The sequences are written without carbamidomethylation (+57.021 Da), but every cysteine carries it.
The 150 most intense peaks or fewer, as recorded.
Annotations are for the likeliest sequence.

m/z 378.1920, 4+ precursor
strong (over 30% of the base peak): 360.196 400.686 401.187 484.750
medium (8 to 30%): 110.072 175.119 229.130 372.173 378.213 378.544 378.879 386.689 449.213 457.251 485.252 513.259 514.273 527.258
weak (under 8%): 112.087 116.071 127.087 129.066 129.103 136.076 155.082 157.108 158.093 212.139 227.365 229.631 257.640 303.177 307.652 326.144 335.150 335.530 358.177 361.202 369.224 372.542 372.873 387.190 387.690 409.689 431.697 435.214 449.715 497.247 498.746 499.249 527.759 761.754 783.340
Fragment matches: 175.119 (y1 +R); 303.177 (y2 +Q); 360.196 (y3 +G); 457.251 (y4 +P); 229.130 (y4++); 514.273 (y5 +G); 257.640 (y5++); 513.259 (y10++); 307.652 (b5++); 372.173 (b6++ +E); 400.686 (b7++ +G); 449.213 (b8++ +P); 498.746 (b9++ +V); 527.258 (b10++ +G); 157.108 (y1-H2O); 158.093 (y1-NH3); 497.247 (y5-NH3); 783.340 (b7-NH3); 127.087 (int GP-CO); 155.082 (int GP); 112.087 (Imm-R-NH3); 229.631 (y4++ 13C); 361.202 (y3 13C); 401.187 (b7++ 13C); 449.715 (b8++ 13C); 499.249 (b9++ 13C); 527.759 (b10++ 13C)
Leading candidate: GRDREEGPVGPGQR (99%)
Calculated mass: 1508.7444 Da | Explained intensity: 69% | Backbone bonds with an ion: 10 of 13 | Precursor neutral mass: 1508.739 Da

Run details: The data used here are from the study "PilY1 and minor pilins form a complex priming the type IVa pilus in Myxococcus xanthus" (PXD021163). Sample origin: Myxococcus xanthus DK 1622. Sample conditions: strain: DK1622 derivative. Cleaved with trypsin. Tandem mass spectra were obtained on Q Exactive.